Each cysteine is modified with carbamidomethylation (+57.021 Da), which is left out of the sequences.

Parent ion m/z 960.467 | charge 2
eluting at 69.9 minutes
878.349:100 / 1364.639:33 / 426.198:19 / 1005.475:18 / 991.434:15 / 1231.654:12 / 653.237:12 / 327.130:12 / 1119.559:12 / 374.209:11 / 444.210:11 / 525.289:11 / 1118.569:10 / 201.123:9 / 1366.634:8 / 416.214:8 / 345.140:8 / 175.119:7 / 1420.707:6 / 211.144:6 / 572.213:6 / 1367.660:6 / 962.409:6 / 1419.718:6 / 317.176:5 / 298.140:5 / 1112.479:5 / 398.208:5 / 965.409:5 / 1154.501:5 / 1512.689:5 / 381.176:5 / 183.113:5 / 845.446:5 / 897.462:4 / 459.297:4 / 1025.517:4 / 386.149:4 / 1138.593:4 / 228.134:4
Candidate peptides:
1) GVESQGMLLCASLEGVNR: 0.90
Calculated mass: 1918.9241 Da | Bonds covered: 6 of 17 | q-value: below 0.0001 | Observed mass: 1918.919 Da | Order not fixed by the main ion series: G1-Q5, G6-M7, A11-N17
Fragment ions: 175.119 = y1, 845.446 = y8, 897.462 = b9-H2O, 1005.475 = y9, 1118.569 = y10, 1231.654 = y11, 1419.718 = y13

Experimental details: Sampled organism(s): Ovis aries. Sample details: material: primary lymphatic muscle cells (cultured); medium: DMEM high glucose with 10% fetal bovine serum; pooling: cells pooled from three sheep by leg of origin. The proteins had been digested by trypsin. Data were collected on Q Exactive.